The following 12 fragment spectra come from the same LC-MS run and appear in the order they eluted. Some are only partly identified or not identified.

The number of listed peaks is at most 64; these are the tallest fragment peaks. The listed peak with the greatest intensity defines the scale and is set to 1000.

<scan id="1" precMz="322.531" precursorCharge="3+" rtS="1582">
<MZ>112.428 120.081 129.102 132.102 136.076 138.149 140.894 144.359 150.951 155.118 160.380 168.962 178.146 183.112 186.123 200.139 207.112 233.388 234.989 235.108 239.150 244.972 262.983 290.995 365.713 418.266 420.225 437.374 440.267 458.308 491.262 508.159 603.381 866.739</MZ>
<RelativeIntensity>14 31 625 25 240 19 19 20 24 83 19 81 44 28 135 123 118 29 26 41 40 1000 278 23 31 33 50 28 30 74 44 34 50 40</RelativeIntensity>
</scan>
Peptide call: KAYGKAKSI (95%)
PTMs: none | Formula: C44H76N12O12 | Backbone bonds with an ion: 5 of 8 | Order taken from the database: K1-A2, A6-S8
Peak identities: 132.102 -> y1+, 418.266 -> y4+, 603.381 -> y6+, 200.139 -> b2+, 420.225 -> b4+, 183.112 -> b2-NH3+, 365.713 -> b7-NH3++, 136.076 -> Imm-Y

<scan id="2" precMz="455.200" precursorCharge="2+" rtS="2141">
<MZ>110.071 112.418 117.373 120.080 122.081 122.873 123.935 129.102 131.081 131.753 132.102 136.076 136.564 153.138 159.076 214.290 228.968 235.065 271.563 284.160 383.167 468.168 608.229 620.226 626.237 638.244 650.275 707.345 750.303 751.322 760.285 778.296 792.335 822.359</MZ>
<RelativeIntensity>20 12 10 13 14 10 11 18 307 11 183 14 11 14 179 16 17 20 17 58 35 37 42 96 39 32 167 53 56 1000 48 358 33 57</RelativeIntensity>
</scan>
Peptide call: unknown

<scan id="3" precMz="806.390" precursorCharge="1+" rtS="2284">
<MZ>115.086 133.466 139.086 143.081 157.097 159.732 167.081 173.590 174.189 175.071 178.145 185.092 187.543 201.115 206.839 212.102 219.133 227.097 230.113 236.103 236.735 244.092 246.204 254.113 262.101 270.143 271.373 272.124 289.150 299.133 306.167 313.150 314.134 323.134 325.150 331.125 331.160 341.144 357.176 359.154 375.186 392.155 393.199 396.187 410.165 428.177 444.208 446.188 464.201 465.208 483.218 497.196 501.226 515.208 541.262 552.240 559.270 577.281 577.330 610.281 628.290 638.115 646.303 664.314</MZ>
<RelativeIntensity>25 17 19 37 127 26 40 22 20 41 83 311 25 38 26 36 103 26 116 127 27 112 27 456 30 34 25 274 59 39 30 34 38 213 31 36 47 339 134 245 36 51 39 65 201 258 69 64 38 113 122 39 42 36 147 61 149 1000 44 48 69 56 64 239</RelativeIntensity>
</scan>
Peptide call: AASPSSSSL (50%) or SSPSSLSAA (45%)
Peak identities, taking the likeliest candidate: 219.133 -> y2+, 306.167 -> y3+, 393.199 -> y4+, 577.281 -> y6+, 664.314 -> y7+, 143.081 -> b2+, 230.113 -> b3+, 501.226 -> b6+, 375.186 -> y4-H2O+, 559.270 -> y6-H2O+, 646.303 -> y7-H2O+, 396.187 -> b5-H2O+, 483.218 -> b6-H2O+, 115.086 -> a2+, 244.092 -> int(SSS-H2O), 254.113 -> int(SPS-H2O), 262.101 -> int(SSS), 272.124 -> int(SPS), 359.154 -> int(SPSS), 446.188 -> int(PSSSS)

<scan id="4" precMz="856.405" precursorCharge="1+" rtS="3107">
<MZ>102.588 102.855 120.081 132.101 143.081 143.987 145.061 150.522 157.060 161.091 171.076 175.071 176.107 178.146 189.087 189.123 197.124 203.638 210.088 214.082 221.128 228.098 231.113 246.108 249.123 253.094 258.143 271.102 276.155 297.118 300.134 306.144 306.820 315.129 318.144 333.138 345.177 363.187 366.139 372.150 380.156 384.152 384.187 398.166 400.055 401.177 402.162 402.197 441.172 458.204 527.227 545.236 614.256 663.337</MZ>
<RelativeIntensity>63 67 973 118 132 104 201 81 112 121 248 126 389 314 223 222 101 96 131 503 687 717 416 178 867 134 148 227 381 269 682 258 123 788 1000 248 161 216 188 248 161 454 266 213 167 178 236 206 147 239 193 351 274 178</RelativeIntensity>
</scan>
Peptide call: FTSTGSSGL (95%)
PTMs: none | Formula: C36H57N9O15 | Backbone bonds with an ion: 5 of 8 | From protein: Ubiquitin-associated domain-containing protein 2 (UBAC2, Q8NBM4) | Order taken from the database: F1-T2, S3-G5
Peak identities: 132.101 -> y1+, 189.123 -> y2+, 276.155 -> y3+, 363.187 -> y4+, 249.123 -> b2+, 258.143 -> y3-H2O+, 345.177 -> y4-H2O+, 402.197 -> y5-H2O+, 221.128 -> a2+, 228.098 -> int(STG-H2O), 246.108 -> int(STG), 333.138 -> int(STGS), 120.081 -> Imm-F

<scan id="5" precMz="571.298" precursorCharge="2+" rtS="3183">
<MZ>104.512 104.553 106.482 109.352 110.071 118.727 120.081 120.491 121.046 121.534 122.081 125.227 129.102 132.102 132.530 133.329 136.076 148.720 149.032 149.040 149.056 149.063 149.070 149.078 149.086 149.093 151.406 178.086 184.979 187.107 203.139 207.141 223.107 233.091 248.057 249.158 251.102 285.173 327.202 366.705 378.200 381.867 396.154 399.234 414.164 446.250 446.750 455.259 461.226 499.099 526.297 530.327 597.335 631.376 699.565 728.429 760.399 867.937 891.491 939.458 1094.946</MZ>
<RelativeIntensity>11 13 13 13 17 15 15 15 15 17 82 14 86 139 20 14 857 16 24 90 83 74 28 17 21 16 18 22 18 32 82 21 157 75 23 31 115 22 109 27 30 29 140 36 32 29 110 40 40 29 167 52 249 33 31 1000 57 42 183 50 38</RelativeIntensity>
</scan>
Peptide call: YSYPTKQAAL (98%)
PTMs: none | Formula: C53H80N12O16 | Backbone bonds with an ion: 6 of 9 | From protein: Sodium-coupled neutral amino acid symporter 2 (SLC38A2, Q96QD8) | Order taken from the database: Y1-S2, K6-A8
Peak identities: 132.102 -> y1+, 203.139 -> y2+, 530.327 -> y5+, 631.376 -> y6+, 728.429 -> y7+, 891.491 -> y8+, 446.250 -> y8++, 251.102 -> b2+, 414.164 -> b3+, 939.458 -> b8+, 233.091 -> b2-H2O+, 396.154 -> b3-H2O+, 461.226 -> b8-H2O++, 223.107 -> a2+, 327.202 -> int(PTK), 399.234 -> int(KQAA), 455.259 -> int(PTKQ), 526.297 -> int(PTKQA), 597.335 -> int(PTKQAA), 136.076 -> Imm-Y

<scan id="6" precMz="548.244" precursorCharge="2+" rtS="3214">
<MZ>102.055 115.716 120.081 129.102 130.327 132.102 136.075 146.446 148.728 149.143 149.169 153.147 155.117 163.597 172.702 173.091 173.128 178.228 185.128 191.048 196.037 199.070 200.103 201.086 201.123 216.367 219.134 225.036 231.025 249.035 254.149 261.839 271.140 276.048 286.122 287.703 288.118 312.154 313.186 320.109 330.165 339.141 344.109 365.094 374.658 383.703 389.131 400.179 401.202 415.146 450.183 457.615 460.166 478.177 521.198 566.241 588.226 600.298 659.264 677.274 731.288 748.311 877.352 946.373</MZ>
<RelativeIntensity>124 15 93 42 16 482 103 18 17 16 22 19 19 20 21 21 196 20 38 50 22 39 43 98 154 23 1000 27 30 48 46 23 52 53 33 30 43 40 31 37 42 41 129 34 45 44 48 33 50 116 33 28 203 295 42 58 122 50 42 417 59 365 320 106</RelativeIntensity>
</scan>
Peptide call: unknown

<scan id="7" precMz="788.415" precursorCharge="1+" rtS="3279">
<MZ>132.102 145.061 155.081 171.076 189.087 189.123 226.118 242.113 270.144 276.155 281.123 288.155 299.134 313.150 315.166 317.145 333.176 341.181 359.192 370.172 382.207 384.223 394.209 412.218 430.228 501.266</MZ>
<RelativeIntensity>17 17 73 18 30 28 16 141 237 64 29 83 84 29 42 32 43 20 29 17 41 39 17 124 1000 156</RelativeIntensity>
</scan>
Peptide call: SISAPGSGI (90%) or STVAPGSGL (5%)
PTMs: none | Formula: C33H57N9O13 | Backbone bonds with an ion: 6 of 8 | Order taken from the database: S1-S3
Peak identities, taking the likeliest candidate: 132.102 -> y1+, 189.123 -> y2+, 276.155 -> y3+, 333.176 -> y4+, 430.228 -> y5+, 501.266 -> y6+, 288.155 -> b3+, 359.192 -> b4+, 315.166 -> y4-H2O+, 412.218 -> y5-H2O+, 341.181 -> b4-H2O+, 145.061 -> int(GS), 155.081 -> int(PG), 226.118 -> int(APG), 242.113 -> int(PGS), 299.134 -> int(PGSG), 313.150 -> int(SAPG)

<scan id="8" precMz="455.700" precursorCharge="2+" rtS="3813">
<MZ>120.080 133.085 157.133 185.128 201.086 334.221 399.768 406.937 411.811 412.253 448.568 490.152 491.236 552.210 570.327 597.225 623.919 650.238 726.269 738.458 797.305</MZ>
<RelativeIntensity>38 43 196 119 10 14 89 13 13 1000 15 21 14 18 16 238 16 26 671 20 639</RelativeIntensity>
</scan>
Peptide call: none found

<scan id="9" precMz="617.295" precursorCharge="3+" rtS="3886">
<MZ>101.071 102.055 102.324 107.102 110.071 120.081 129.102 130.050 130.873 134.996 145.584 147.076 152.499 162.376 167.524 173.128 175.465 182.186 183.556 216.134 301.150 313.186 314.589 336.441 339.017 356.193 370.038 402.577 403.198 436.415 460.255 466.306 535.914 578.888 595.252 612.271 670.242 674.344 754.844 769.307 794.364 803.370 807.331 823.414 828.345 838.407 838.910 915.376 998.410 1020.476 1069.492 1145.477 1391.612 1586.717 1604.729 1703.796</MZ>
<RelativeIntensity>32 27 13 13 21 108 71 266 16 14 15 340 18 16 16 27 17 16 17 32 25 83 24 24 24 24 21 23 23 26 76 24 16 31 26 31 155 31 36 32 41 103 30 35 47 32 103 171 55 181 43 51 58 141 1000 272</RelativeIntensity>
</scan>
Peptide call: PSKFFSQLSSEHGGDVQ (90%)
PTMs: none | Formula: C81H120N22O28 | Backbone bonds with an ion: 7 of 16 | From protein: Interleukin-2 receptor subunit beta (IL2RB, P14784) | Order taken from the database: P1-K3, F5-L8, S10-E11, H12-D15
Peak identities: 147.076 -> y1+, 612.271 -> y6+, 828.345 -> y8+, 915.376 -> y9+, 313.186 -> b3+, 460.255 -> b4+, 1604.729 -> b15+, 1703.796 -> b16+, 130.050 -> y1-NH3+, 403.198 -> b7-NH3++, 1586.717 -> b15-H2O+, 216.134 -> int(SK), 101.071 -> Imm-Q, 102.055 -> Imm-E, 110.071 -> Imm-H, 120.081 -> Imm-F

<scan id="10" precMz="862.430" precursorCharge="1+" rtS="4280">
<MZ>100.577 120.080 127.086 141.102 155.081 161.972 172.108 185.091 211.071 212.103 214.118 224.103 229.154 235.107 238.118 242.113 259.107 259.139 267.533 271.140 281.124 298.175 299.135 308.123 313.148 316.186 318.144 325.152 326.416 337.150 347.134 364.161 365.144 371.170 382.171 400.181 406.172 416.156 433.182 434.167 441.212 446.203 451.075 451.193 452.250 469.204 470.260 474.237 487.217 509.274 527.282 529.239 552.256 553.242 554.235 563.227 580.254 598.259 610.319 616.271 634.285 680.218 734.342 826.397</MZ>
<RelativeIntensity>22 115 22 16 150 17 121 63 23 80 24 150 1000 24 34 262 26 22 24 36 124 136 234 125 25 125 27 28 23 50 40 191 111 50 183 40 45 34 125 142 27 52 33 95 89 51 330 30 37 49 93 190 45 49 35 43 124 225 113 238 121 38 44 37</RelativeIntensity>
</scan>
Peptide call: FSTGPGSPL (95%)
PTMs: none | Formula: C39H59N9O13 | Backbone bonds with an ion: 5 of 8 | From protein: ADP-ribosylation factor-binding protein GGA3 (GGA3, Q9NZ52) | Order taken from the database: F1-S2, P5-G6, P8-L9
Peak identities: 229.154 -> y2+, 316.186 -> y3+, 470.260 -> y5+, 527.282 -> y6+, 235.107 -> b2+, 634.285 -> b7+, 298.175 -> y3-H2O+, 452.250 -> y5-H2O+, 509.274 -> y6-H2O+, 610.319 -> y7-H2O+, 529.239 -> b6-H2O+, 616.271 -> b7-H2O+, 212.103 -> int(GPG), 224.103 -> int(PGS-H2O), 242.113 -> int(PGS), 299.135 -> int(GPGS), 313.148 -> int(TGPG), 120.080 -> Imm-F

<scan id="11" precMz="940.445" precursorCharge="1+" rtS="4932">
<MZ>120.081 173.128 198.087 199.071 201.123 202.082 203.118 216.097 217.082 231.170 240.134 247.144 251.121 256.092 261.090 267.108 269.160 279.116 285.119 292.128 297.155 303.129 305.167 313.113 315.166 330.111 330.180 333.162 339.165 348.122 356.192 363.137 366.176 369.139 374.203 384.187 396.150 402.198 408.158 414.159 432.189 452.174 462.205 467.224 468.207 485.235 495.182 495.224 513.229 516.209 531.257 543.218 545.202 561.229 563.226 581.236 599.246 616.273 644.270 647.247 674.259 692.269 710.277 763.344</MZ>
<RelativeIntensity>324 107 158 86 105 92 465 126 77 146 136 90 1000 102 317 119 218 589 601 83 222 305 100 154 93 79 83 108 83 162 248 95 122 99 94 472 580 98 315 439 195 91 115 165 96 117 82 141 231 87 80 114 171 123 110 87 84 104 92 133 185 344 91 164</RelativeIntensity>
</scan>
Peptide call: FMESGGTVL (55%) or FMESSQVL (30%)
Peak identities, taking the likeliest candidate: 231.170 -> y2+, 279.116 -> b2+, 408.158 -> b3+, 710.277 -> b7+, 692.269 -> b7-H2O+, 251.121 -> a2+, 198.087 -> int(GGT-H2O), 202.082 -> int(SGG), 216.097 -> int(GGT), 303.129 -> int(SGGT), 315.166 -> int(GGTV), 330.111 -> int(MES-H2O), 348.122 -> int(MES), 120.081 -> Imm-F

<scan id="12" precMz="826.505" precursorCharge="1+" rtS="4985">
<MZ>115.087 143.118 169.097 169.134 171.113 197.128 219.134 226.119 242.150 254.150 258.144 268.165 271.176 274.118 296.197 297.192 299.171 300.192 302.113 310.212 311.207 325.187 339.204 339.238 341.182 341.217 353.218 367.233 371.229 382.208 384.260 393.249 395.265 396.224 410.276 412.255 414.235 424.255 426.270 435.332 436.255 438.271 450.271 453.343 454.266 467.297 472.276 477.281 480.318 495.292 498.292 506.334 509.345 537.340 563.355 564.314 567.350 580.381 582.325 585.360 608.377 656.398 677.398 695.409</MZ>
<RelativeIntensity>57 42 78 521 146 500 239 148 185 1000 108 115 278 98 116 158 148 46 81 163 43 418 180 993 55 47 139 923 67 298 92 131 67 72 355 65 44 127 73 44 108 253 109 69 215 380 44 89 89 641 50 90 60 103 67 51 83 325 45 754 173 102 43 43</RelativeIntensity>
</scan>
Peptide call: IGAPVGISL (95%)
PTMs: none | Formula: C38H67N9O11 | Backbone bonds with an ion: 7 of 8 | From protein: E3 ubiquitin-protein ligase RNF19B (RNF19B, Q6ZMZ0) | Order taken from the database: I1-G2
Peak identities: 219.134 -> y2+, 585.360 -> y6+, 656.398 -> y7+, 171.113 -> b2+, 242.150 -> b3+, 339.204 -> b4+, 438.271 -> b5+, 495.292 -> b6+, 608.377 -> b7+, 695.409 -> b8+, 371.229 -> y4-H2O+, 567.350 -> y6-H2O+, 477.281 -> b6-H2O+, 677.398 -> b8-H2O+, 143.118 -> a2+, 311.207 -> a4+, 410.276 -> a5+, 467.297 -> a6+, 580.381 -> a7+, 226.119 -> int(GAP), 254.150 -> int(PVG), 258.144 -> int(GIS), 268.165 -> int(APV), 325.187 -> int(GAPV), 367.233 -> int(PVGI), 454.266 -> int(PVGIS)

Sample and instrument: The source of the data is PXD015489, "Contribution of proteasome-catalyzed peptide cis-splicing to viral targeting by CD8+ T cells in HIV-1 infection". The sample comes from Homo sapiens. The study asks whether proteasome-catalyzed peptide cis-splicing generates HLA class I-bound HIV-1 epitopes on infected cells. HLA-I peptides were immunoprecipitated from HIV-1-infected and uninfected human cell lines (C8166 T cells and CD4.221 single HLA allele transfectants) and sequenced de novo by LC-MS/MS to find spliced viral peptides. Experimental condition: strain: CD4.221 HLA-C*03:03 transfectant; material: B cell line cells; treatment: HIV-1 NL4-3 infection; extract: HLA class I-bound peptides (W6/32 immunoprecipitation). The peptides under study were measured in the absence of a protease digestion step. The peptides were measured on Orbitrap Fusion Lumos.